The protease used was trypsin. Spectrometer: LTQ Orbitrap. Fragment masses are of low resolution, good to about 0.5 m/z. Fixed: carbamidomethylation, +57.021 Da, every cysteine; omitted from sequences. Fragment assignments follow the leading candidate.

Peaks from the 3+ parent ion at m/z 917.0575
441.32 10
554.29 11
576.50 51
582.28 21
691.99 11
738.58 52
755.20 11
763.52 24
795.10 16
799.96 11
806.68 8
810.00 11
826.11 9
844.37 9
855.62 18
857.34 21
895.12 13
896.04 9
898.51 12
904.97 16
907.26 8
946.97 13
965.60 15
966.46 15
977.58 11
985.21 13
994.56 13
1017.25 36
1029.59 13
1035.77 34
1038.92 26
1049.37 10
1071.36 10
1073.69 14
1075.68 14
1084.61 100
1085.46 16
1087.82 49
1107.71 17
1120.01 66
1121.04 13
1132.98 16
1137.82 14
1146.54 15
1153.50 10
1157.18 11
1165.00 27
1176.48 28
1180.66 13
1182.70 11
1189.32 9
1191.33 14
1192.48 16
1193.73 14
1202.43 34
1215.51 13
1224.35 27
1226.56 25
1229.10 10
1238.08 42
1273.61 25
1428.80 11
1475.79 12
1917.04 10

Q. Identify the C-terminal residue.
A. K, that is, lysine.

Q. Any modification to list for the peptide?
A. Yes, list phosphorylation on S15.

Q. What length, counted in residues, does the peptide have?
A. 29 residues long.

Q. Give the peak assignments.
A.
| m/z | ion |
|---|---|
| 576.50 | y6 |
| 1192.48 | y11 |
| 1475.79 | y14 +PGE |
| 738.58 | y14(2+) |
| 857.34 | y16(2+) +AS[Phospho] |
| 1084.61 | y22(2+) |
| 1120.01 | y23(2+) +A |
| 1191.33 | y25(2+) +AA |
| 1226.56 | y26(2+) +A |
| 582.28 | b7 |
| 965.60 | b12 |
| 1107.71 | b14 +AA |
| 1428.80 | b17 +S[Phospho]PG |
| 994.56 | b22(2+) |
| 1087.82 | b23(2+) +W |
| 1202.43 | b25(2+) +TE |
| 1238.08 | b26(2+) +A |
| 1075.68 | y22-H2O(2+) |
| 1071.36 | y23-H3PO4(2+) |
| 1146.54 | y24-H2O(2+) |
| 795.10 | b19-H3PO4(2+) |
| 1038.92 | b23-H3PO4(2+) |
| 1153.50 | b25-H3PO4(2+) |
| 1189.32 | b26-H3PO4(2+) |
| 1229.10 | b26-H2O(2+) |
| 554.29 | b14(2+) or a7 |
| 1035.77 | y21(2+) or y22-H3PO4(2+) |
| 1273.61 | b27(2+) or b16-H3PO4 |

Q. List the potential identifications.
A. APEAAAAPTAGGAAS[Phospho]PGEEEDGWTEAAGK
Confidence: 0.99

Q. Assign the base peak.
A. Peak m/z 1084.61 -> y22(2+): the last 22 residues (PTAGGAASPGEEEDGWTEAAGK), charge 2+.

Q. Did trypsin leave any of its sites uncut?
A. None present.